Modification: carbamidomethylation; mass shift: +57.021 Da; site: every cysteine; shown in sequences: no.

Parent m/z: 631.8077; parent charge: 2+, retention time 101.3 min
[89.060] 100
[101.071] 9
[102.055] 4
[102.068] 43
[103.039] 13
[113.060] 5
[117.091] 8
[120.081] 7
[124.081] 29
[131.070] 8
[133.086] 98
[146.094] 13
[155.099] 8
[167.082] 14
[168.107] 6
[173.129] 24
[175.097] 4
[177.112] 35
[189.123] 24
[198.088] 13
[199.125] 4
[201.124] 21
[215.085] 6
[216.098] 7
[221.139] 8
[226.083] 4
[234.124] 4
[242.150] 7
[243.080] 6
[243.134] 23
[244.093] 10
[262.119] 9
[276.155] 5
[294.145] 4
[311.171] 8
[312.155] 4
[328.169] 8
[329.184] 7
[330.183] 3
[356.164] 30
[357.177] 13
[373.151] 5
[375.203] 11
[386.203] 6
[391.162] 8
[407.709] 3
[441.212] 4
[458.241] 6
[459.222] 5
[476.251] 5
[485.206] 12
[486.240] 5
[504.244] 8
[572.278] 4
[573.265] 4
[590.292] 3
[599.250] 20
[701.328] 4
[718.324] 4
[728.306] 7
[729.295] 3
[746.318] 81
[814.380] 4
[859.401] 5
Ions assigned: {"y2 +LG": 189.123, "y3 +S": 276.155, "b2 +[Gln->pyro-Glu]-QM": 243.080, "b3 +L": 356.164, "b4 +E": 485.206, "b5 +N": 599.250, "b6 +F": 746.318, "b7 +L": 859.401, "y4-H2O": 386.203, "b6-H2O": 728.306, "b6-NH3": 729.295, "a2": 215.085, "a3": 328.169, "a6": 718.324, "LQS-H2O internal": 311.171, "LQS internal": 329.184, "LEN internal": 357.177, "ENF-H2O internal": 373.151, "NFL internal": 375.203, "ENF internal": 391.162, "FLQS internal": 476.251, "LENF internal": 504.244, "immonium Q": 101.071, "immonium E": 102.055, "immonium F": 120.081}
Plausible peptides:
1) [Gln->pyro-Glu]-QMLENFLQSLG [99%]
Mods: cyclisation to pyroglutamate on the N-terminus
Theoretical neutral mass: 1261.6013 Da
Cleavages seen: 8 of 10
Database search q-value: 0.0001
Organism: Synechocystis sp.
Neutral mass: 1261.601 Da
Residues the ladder does not order: Q1-M2, L10-G11

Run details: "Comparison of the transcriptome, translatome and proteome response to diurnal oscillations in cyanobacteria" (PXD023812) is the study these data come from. Organism: Synechocystis sp. PCC 6803 substr. GT-I. Sample details: strain: PCC 6803 substrain GT-I; material: cells; medium: BG-11; setting: turbidostat photobioreactor, artificial day-night light regime, 7% CO2. Protease: trypsin. Run on Q Exactive HF, fragmented with HCD.